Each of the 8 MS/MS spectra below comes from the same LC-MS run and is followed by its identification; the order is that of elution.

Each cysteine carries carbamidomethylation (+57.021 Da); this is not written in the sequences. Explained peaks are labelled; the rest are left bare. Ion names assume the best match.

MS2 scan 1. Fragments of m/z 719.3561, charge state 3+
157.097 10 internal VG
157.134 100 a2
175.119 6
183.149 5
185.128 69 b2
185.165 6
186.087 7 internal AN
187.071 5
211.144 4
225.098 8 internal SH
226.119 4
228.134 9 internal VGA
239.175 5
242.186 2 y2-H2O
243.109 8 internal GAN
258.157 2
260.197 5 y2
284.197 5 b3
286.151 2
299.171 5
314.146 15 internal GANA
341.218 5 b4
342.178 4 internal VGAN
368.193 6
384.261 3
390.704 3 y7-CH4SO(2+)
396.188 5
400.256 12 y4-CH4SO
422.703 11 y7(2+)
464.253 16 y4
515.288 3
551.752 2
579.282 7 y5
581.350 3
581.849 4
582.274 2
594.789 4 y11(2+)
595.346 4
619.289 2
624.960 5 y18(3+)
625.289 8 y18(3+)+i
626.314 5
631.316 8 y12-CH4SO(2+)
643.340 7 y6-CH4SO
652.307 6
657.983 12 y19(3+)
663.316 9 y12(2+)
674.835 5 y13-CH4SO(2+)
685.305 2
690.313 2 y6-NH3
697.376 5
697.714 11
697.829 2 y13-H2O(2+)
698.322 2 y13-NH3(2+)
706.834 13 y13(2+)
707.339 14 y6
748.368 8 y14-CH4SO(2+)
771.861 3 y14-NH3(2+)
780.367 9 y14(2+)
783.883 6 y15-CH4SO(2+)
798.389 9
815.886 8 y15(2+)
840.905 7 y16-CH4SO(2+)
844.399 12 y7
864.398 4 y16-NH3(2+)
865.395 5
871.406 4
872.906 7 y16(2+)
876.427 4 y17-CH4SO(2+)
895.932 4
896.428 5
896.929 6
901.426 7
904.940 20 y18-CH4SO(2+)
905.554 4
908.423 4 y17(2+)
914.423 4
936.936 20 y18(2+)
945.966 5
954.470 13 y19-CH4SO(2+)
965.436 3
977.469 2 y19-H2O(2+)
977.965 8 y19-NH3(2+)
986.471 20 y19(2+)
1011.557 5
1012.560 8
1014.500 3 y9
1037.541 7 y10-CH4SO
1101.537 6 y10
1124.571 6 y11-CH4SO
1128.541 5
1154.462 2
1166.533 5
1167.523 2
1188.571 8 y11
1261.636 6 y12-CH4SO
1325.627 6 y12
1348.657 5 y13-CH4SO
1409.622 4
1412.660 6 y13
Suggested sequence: AIVGANAFSHSSGIHQDGM(+15.99)LK, 99%
Elemental formula: C92H146N28O30S

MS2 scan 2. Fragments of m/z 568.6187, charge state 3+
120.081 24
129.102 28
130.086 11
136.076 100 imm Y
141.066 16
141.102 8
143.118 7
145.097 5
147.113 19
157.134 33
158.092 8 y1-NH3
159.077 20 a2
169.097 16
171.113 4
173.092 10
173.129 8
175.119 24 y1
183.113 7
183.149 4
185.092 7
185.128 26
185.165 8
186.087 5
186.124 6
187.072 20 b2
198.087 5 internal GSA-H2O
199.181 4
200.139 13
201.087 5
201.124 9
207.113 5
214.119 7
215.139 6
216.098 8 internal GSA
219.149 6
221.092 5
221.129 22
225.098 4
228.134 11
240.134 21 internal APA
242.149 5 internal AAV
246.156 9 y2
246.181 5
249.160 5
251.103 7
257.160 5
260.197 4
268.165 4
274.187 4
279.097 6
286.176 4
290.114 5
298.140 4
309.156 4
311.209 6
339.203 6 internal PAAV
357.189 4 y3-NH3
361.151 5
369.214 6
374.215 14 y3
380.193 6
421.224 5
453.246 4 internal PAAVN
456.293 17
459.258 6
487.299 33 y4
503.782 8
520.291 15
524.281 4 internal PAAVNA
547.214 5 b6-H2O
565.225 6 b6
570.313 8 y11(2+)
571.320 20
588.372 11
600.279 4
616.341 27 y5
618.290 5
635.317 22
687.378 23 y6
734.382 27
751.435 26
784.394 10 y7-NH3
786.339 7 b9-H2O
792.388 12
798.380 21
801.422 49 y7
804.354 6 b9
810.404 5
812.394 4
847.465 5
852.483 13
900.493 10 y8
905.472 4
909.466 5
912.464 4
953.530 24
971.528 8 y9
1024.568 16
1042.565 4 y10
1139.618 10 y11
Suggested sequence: GEYGSAPAAVNAELQAR, 99%
Elemental formula: C72H114N22O26
Another precursor seems to contribute: VKQDSYAIYDVM(+15.99)VR (3+), giving 274.19 y2, 421.22 y3, 520.29 y4, 635.32 y5, 792.39 b7, 798.38 y6, 905.47 b8

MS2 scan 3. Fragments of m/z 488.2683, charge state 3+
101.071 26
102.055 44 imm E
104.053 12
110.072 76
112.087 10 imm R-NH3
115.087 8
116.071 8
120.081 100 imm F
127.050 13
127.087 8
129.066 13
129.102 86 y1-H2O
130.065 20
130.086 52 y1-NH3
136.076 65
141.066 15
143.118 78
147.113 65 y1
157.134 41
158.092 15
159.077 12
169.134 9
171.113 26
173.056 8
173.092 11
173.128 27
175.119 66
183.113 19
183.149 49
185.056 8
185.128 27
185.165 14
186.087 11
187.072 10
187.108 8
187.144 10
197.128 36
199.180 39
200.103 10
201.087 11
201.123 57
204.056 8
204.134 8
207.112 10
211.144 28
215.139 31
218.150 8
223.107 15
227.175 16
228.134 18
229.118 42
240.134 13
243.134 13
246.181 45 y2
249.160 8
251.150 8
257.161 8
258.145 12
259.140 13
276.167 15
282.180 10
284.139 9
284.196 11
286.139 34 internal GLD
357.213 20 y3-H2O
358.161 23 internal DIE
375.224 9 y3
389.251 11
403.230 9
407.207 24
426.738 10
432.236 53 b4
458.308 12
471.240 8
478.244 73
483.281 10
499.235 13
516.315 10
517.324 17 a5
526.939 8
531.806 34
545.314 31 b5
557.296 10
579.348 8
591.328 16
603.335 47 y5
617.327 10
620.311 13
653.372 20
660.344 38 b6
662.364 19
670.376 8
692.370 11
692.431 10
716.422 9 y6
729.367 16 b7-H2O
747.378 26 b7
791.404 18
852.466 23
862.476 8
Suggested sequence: RFAGLDSIDIEVK, 99%
Elemental formula: C65H107N17O21

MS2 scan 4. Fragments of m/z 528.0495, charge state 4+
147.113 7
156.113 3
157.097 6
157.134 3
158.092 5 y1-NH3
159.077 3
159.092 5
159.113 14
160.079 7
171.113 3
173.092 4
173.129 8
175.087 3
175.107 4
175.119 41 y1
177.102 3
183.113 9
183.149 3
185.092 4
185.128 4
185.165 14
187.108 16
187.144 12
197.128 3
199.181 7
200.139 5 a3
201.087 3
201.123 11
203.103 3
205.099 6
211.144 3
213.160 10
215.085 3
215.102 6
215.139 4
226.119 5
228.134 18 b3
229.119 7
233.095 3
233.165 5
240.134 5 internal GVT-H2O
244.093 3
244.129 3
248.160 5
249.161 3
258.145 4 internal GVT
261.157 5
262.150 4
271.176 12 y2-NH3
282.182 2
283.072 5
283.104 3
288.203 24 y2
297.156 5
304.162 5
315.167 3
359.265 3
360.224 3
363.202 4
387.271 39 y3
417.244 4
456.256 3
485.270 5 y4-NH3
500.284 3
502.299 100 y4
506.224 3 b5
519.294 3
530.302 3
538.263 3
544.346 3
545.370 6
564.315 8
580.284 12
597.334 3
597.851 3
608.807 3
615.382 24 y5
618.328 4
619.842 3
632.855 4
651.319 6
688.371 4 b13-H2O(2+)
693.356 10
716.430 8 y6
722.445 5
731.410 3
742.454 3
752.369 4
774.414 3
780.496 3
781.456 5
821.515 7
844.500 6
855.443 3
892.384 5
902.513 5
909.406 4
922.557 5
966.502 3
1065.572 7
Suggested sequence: AGVYDKNKLFGVTTLDVIR, 90%
Elemental formula: C96H157N25O28

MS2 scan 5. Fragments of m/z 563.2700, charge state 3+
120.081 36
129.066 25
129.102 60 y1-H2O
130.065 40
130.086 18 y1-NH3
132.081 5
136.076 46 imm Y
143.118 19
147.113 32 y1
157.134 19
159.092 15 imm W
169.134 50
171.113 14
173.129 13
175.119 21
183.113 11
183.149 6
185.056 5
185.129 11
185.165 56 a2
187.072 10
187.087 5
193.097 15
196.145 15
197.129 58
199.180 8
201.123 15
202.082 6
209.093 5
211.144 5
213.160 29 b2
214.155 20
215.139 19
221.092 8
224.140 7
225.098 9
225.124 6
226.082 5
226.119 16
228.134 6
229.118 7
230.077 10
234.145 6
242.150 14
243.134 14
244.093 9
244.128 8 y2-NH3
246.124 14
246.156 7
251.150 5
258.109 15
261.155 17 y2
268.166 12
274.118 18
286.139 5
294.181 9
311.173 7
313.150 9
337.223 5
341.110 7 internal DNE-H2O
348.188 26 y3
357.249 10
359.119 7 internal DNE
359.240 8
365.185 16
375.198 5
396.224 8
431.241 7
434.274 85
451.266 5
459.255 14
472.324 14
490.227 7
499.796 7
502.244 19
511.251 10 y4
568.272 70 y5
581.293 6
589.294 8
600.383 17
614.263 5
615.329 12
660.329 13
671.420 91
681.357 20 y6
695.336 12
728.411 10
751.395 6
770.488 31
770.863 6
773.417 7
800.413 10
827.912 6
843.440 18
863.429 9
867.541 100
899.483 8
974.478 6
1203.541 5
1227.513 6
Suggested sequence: LVSWYDNEIGYSNK, 99%
Elemental formula: C77H110N18O25

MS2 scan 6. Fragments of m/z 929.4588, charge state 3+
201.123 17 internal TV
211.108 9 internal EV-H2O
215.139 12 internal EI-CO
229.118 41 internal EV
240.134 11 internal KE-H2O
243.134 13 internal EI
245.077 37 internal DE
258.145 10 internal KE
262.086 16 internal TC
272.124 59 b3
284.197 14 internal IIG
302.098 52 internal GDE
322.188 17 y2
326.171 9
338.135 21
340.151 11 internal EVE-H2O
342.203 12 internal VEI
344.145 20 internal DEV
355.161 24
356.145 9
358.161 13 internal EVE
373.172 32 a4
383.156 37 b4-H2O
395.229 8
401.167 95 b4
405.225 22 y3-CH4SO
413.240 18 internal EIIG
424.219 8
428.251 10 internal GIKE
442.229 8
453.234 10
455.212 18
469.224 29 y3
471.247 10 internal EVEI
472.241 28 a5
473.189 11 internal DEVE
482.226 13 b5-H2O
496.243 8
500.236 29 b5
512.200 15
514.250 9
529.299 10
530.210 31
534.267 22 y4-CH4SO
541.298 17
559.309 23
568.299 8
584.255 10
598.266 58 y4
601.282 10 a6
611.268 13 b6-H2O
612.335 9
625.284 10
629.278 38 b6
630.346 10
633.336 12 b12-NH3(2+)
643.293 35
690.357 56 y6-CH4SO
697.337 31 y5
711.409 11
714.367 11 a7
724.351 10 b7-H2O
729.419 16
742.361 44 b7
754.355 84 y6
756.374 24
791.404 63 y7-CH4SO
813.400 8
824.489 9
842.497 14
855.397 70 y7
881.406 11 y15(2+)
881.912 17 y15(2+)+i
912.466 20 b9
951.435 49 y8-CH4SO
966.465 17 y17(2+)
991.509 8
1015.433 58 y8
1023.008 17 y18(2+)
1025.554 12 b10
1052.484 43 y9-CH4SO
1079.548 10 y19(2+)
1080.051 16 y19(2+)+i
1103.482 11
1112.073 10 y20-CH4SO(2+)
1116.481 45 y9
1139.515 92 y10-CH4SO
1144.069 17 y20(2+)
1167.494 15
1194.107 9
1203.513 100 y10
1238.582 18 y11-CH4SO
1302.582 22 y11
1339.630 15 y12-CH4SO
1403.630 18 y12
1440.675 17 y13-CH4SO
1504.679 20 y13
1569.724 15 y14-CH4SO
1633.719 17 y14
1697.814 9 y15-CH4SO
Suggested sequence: VGDEVEIIGIKETTVSTCTGVEM(+15.99)FR, 99%
Elemental formula: C118H196N30O43S2

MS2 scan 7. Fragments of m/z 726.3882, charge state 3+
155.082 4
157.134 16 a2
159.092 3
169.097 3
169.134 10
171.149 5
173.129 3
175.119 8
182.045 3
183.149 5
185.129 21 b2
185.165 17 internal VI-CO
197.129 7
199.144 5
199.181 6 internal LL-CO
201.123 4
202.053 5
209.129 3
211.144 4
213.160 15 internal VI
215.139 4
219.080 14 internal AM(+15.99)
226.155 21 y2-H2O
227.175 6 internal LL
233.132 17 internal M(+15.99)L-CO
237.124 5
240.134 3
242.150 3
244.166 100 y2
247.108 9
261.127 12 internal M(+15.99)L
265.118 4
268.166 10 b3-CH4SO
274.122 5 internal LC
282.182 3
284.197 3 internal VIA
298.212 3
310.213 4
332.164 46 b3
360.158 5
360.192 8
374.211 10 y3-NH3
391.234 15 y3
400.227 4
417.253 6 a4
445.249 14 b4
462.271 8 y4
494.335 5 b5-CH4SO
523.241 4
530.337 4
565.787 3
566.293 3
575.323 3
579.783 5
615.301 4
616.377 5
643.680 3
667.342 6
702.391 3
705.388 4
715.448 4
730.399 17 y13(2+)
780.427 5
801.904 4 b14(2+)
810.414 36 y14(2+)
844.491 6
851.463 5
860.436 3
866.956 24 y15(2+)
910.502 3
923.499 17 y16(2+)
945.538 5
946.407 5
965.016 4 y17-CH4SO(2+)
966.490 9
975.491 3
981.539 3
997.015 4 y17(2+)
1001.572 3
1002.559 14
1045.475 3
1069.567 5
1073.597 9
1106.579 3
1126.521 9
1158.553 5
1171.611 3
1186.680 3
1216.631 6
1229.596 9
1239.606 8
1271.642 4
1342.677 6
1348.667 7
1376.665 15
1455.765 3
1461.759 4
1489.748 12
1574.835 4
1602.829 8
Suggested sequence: LAM(+15.99)LLCGTENIRDVIAFPK, 99%
Elemental formula: C96H161N25O28S2
Another precursor seems to contribute: YTLAGTEVSALLGR (2+), giving 175.12 y1, 265.12 b2, 616.38 y6, 715.45 y7, 844.49 y8, 945.54 y9, 1002.56 y10, 1073.60 y11, 1106.58 b11, 1186.68 y12

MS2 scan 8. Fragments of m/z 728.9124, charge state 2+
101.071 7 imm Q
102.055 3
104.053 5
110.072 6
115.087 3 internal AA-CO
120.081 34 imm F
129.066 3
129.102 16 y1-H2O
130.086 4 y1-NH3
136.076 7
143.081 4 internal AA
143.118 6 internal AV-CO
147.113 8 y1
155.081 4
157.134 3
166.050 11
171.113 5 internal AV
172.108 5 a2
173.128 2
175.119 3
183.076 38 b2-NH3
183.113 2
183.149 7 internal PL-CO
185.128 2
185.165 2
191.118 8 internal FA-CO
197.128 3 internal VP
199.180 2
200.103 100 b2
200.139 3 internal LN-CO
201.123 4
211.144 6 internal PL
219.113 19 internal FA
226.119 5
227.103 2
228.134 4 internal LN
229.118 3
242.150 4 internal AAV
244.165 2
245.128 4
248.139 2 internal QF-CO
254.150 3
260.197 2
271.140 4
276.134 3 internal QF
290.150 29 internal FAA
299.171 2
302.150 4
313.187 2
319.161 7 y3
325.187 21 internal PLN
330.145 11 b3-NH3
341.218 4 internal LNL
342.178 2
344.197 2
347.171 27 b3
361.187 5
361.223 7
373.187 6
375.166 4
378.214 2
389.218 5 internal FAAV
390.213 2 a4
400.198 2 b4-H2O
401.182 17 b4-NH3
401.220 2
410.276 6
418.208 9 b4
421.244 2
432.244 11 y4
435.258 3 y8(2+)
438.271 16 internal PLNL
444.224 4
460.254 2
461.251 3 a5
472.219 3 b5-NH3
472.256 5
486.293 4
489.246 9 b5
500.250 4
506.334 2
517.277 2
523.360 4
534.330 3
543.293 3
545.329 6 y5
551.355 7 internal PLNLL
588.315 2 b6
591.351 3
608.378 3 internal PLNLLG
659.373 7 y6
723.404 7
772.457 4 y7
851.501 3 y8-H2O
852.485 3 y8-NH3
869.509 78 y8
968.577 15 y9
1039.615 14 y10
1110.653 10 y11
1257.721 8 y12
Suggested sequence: AQFAAVPLNLLGDK, 99%
Elemental formula: C67H109N17O19

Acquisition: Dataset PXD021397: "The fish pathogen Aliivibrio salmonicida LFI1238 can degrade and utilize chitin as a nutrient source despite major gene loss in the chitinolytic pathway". Species of origin: Aliivibrio salmonicida LFI1238. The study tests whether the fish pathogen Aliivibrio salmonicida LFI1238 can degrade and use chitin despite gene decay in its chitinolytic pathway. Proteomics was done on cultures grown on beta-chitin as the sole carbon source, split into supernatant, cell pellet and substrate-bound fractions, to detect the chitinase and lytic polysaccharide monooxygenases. Sample details: strain: LFI1238; medium: minimal medium with 1% beta-chitin as sole carbon source; time: mid-exponential phase. Digestion was done with trypsin. Instrument = Q Exactive; fragmentation = HCD.